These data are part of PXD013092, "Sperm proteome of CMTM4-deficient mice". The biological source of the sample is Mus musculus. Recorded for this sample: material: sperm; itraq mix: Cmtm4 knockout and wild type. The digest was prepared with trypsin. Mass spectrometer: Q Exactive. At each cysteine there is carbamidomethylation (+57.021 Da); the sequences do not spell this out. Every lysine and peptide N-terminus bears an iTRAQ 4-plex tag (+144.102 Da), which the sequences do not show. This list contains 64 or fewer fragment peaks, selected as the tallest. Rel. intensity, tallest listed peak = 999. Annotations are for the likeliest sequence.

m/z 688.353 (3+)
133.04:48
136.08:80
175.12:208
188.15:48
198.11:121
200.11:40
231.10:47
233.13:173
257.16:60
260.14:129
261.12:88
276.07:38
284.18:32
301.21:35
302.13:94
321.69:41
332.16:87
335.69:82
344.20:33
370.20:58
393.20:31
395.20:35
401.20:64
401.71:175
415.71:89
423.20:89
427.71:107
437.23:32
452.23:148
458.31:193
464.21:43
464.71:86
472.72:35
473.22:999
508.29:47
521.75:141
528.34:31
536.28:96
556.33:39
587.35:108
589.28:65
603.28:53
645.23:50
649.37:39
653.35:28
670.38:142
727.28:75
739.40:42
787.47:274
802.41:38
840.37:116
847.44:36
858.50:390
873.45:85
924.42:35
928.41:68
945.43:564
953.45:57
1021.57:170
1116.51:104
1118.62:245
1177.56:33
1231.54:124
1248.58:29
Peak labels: {"y1": 175.12, "y4": 458.31, "y5": 587.35, "y7": 787.47, "y8": 858.50, "y9": 1021.57, "y10": 1118.62, "b1": 301.21, "b4": 556.33, "b5": 670.38, "b5^2": 335.69, "b6^2": 415.71, "b7": 945.43, "b7^2": 473.22, "b8^2": 521.75, "b9^2": 603.28, "y2-17": 257.16, "b5-17": 653.35, "b7-17": 928.41, "b7-18^2": 464.21, "b7-17^2": 464.71, "a4": 528.34, "int(TE)": 231.10, "int(PY-28)": 233.13, "int(PY)": 261.12, "int(CD)": 276.07, "int(TEA)": 302.13, "int(PYA)": 332.16, "int(AVTE)": 401.20, "int(PSANCD)": 645.23, "imm C(cam)": 133.04, "imm Y": 136.08}
Candidate sequences:
  RPSANCDPYAVTEAIVR 0.99
Elemental formula: C85[13C]3H143N26[15N]O28S
Matched intensity: 69%
Cleavages seen: 11 of 16
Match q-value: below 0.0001